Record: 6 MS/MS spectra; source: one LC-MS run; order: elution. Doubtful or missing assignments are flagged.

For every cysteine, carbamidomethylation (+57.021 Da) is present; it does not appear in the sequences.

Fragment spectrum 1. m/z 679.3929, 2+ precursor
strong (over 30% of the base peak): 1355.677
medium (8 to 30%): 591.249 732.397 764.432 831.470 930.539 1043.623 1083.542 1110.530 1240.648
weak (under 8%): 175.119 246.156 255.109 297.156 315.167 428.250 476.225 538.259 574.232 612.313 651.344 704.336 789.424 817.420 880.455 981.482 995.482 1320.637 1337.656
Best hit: NSILVVGATGTLGR (90%)
Peak assignments: y9 (831.47); y8 (732.40); y11 (1043.62); y10 (930.54); b3 (315.17); y1 (175.12); b4 (428.25); b3-H2O (297.16)

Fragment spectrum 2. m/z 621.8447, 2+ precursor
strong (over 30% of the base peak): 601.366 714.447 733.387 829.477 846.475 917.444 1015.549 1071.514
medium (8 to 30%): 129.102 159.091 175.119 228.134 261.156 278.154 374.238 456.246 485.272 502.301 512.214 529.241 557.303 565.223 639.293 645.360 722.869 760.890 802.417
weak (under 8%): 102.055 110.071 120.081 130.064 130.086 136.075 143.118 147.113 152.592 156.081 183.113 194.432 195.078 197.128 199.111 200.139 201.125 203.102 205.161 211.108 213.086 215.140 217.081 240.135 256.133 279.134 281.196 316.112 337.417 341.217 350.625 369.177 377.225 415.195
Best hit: LNWDIVQINK (99%)
Peak assignments: y7 (829.48); y8 (1015.55); y6 (714.45); y5 (601.37); b2 (228.13); y3 (374.24); y4 (502.30); int DIVQ (456.25); y4-NH3 (485.27); b4-NH3 (512.21); y1-H2O (129.10); b4 (529.24); y2 (261.16); imm W (159.09); int WDI (415.20); y1 (147.11); b2-NH3 (211.11); int IVQ (341.22); a2 (200.14); y1-NH3 (130.09)

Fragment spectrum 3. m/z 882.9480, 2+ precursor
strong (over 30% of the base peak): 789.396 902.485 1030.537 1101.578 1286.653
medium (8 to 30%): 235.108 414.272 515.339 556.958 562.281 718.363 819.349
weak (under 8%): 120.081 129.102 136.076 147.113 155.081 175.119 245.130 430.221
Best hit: YAMLNAAQIAGVNCLR (99%)
Peak assignments: y10 (1101.58); y12 (1286.65); y9 (1030.54); y8 (902.49); y7 (789.40); y6 (718.36); y4 (562.28); b2 (235.11); y3-H2O (430.22); y1 (175.12); imm Y (136.08); int ML (245.13)

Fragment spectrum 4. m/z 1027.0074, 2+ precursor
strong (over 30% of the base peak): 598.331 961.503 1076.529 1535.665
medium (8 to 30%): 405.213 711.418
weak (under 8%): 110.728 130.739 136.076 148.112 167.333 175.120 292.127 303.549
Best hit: IYQLMDNVDSYIPTPQR (90%)
Peak assignments: y5 (598.33); y9 (1076.53); y8 (961.50); y6 (711.42); b3 (405.21); int YQ (292.13); y1 (175.12); imm Y (136.08)

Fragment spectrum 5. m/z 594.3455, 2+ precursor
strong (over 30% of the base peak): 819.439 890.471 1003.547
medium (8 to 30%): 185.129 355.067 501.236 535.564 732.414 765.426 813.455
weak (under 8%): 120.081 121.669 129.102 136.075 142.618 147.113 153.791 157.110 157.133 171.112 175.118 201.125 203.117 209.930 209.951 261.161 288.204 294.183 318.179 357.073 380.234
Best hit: LALASMIAEIR (99%)
Peak assignments: y7 (819.44); y8 (890.47); y9 (1003.55); y6 (732.41); b2 (185.13); y2 (288.20); a2 (157.13); y1 (175.12)

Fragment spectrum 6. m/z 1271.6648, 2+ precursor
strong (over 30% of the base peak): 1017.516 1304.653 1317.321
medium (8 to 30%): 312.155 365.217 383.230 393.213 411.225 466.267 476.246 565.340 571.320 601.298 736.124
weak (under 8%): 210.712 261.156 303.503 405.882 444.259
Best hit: [Gln->pyro-Glu]-QVTVVPFNLEKPAEFEAAIGSANK (60%)
Peak assignments: y13 (1304.65); b4 (411.23); b4-H2O (393.21); int PFNLE (601.30); y5 (476.25); b3 (312.16); y6-H2O (571.32); a4 (383.23); y2 (261.16)

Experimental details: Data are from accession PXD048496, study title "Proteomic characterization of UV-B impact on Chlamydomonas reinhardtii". The sample derives from Chlamydomonas reinhardtii. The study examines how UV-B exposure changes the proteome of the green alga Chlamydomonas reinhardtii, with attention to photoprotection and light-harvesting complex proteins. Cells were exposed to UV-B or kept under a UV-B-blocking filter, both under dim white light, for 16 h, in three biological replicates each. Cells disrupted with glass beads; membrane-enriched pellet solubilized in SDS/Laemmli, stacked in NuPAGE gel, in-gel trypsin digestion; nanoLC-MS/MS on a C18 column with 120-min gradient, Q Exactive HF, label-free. Sample details: material: cells, membrane-enriched pellet; treatment: UV-B; time: 16 h; medium: High Salt Medium. Peptides were generated by digestion with trypsin. The peptides were measured on Q Exactive HF.